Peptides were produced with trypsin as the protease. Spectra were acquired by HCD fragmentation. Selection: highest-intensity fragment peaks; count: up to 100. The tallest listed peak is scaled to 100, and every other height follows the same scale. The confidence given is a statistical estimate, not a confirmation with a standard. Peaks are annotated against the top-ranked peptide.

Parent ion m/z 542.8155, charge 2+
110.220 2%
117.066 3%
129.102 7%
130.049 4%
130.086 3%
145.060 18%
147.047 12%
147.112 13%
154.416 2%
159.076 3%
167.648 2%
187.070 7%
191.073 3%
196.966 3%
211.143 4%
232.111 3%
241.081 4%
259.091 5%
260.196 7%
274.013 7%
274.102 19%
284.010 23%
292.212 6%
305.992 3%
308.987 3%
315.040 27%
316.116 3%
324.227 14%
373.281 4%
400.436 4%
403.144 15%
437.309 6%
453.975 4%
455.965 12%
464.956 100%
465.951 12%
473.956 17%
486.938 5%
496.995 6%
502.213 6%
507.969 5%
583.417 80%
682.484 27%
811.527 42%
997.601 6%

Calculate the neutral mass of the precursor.
Neutral mass: 1083.616 Da; formula: (m/z − 1.00728) × 2.

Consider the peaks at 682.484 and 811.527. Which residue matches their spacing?
gap=129.043; residue=glutamine (Q) with deamidation; residue mass=129.043

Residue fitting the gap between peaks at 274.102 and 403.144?
Gap: 129.042 | Match: glutamine (Q) with deamidation | Residue mass: 129.043

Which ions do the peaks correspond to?
y1 = 147.112, y2 = 260.196, y3 = 373.281, y5 = 583.417, y5^2+ = 292.212, y6 = 682.484, y7 = 811.527, b2 = 145.060, b3 = 274.102, b4 = 403.144, b5 = 502.213, y1-H2O = 129.102, y1-NH3 = 130.086, a2 = 117.066, int GE-CO = 159.076, int GE = 187.070, int PL = 211.143, int EQ(deam)-H2O = 241.081, int EQ(deam) = 259.091, int PLL = 324.227, int PLLL = 437.309

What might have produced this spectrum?
SGEQ(deam)VPLLLK - near certain, 99%